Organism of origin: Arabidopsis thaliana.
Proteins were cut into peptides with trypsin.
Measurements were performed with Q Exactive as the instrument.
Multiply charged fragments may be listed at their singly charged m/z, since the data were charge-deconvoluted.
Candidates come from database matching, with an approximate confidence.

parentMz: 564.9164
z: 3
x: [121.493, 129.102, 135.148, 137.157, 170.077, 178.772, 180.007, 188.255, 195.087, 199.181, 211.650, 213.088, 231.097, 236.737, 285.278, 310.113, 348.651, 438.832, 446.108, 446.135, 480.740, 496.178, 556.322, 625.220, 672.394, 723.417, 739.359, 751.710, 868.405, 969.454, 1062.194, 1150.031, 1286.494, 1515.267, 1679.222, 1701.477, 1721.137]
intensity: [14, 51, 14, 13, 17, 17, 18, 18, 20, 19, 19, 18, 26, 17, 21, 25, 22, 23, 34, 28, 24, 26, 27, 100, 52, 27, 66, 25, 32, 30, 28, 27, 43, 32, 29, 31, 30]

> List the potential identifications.
GHDGEEVTETQDFTK
Estimated confidence: 99%
Alternative assignments: -

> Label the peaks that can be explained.
y6: 739.359
y7: 868.405
y8: 969.454
b2: 195.087
b3: 310.113
b5: 496.178
b6: 625.220
y1-H2O: 129.102